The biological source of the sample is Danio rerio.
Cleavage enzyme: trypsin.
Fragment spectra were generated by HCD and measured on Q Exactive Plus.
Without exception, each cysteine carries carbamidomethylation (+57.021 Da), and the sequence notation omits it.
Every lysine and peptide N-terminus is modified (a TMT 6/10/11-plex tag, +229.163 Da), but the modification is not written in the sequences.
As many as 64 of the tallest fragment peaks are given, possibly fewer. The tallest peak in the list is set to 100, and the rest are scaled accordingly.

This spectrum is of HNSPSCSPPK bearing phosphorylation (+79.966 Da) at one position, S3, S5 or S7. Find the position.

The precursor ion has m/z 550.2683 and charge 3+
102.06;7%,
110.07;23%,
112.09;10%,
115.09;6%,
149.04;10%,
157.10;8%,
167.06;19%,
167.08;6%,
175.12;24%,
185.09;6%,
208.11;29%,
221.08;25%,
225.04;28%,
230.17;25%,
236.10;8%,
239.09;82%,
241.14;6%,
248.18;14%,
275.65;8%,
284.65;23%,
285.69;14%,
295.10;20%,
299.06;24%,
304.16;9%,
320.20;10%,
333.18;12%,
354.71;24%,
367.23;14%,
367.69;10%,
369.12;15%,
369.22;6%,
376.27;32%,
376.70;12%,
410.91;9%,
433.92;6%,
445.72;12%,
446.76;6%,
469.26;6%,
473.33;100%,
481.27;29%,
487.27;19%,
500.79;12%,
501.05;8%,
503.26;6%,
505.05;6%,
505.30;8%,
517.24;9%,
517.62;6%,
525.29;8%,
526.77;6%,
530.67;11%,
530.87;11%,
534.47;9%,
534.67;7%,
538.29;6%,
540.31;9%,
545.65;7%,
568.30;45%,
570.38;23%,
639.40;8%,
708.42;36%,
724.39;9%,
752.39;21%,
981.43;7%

The modification is on S7: HNSPSCS(ph)PPK. The signal assigned to b5++ at 376.70 and b5+ at 752.39 is compatible with S7 and not with S5. A modification at S7 accounts for b3++ at 284.65, b3+ at 568.30 and b5+ at 752.39, whereas one at S3 does not.

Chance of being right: 99%
Annotated peaks: 110.07 = Imm-H, 230.17 = tag ion, 241.14 = b2++, 275.65 = b3-H2O++, 284.65 = b3++, 285.69 = y3++, 320.20 = y4-H3PO4++, 333.18 = b4++, 367.23 = b1+, 367.69 = b5-H2O++, 376.27 = y1+, 376.70 = b5++, 473.33 = y2+, 481.27 = b2+, 540.31 = a3+, 568.30 = b3+, 570.38 = y3+, 639.40 = y4-H3PO4+, 724.39 = a5+, 752.39 = b5+, 981.43 = b7-H3PO4+